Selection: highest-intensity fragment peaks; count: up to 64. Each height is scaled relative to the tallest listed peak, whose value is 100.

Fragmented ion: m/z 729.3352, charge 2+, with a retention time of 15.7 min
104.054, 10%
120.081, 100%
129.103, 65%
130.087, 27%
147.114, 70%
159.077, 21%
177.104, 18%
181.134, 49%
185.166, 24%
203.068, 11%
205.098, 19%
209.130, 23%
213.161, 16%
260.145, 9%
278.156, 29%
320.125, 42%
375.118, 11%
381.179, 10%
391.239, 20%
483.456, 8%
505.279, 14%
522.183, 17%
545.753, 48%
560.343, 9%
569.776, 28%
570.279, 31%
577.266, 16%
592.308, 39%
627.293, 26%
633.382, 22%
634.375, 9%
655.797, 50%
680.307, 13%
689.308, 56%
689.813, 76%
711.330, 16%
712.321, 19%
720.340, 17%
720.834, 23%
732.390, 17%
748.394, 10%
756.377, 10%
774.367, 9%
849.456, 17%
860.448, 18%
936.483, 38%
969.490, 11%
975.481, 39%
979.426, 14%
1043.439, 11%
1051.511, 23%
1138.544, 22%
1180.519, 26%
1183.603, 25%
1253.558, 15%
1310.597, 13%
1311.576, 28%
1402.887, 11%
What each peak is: y1 at 147.114 | y2 at 278.156 | y3 at 391.239 | y4 at 505.279 | y5 at 633.382 | y6 at 748.394 | y7 at 849.456 | y8 at 936.483 | y9 at 1051.511 | y10 at 1138.544 | y10^2+ at 569.776 | y11 at 1253.558 | y11^2+ at 627.293 | y12 at 1310.597 | y12^2+ at 655.797 | b2 at 205.098 | b3 at 320.125 | b5 at 522.183 | b11 at 1180.519 | b12 at 1311.576 | y1-18 at 129.103 | y1-17 at 130.087 | y2-18 at 260.145 | a2 at 177.104 | precursor-18^2+ at 720.340 | internal DS at 203.068 | internal GDSD at 375.118 | M immonium at 104.054 | F immonium at 120.081 | y10^2+ 13C at 570.279
Candidate sequences:
1) FGDSDSTDKNLMK | almost certain
Molecular formula: C60H96N16O24S
Monoisotopic mass: 1456.6504 Da
Intensity explained: 56%
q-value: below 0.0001
Measured neutral mass: 1456.656 Da
Stretches of unproven order: none

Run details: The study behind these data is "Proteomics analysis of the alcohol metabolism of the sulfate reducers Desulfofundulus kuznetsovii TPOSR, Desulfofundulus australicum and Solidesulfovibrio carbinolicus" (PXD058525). The sample: material: cells; genotype: wild type; treatment: electron donor: methanol; dose: 20 mM; medium: sulfate basal medium with cobalt and vitamin B12; time: mid-exponential phase. Digestion protease: trypsin. Peptides were fragmented with HCD and the spectra were recorded on Orbitrap Exploris 480.